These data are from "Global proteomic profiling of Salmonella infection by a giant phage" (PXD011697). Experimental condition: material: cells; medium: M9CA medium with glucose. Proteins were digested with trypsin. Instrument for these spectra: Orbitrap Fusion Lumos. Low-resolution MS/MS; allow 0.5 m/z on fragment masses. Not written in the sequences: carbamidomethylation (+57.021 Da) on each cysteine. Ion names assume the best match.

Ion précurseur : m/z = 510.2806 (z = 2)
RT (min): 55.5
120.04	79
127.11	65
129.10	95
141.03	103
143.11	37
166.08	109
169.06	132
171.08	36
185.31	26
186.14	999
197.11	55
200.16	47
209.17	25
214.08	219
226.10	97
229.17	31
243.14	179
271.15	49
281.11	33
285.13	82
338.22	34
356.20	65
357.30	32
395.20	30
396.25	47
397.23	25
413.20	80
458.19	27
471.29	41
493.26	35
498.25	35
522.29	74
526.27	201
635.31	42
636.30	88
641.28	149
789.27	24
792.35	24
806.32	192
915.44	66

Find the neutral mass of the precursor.
1018.547 Da, i.e. (m/z − 1.00728) × 2.

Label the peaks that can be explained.
120.04 = imm(F), 166.08 = y1, 186.14 = a2, 197.11 = b2-17, 214.08 = b2, 243.14 = a3, 271.15 = b3, 281.11 = y2, 356.20 = a4, 498.25 = b5, 522.29 = y4, 636.30 = y5, 806.32 = y7

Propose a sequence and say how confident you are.
NVGINKLDF
Confidence: 0.99

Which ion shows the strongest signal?
m/z: 186.14 | Ion: a2 | Description: the first 2 residues (NV), charge 1+, minus CO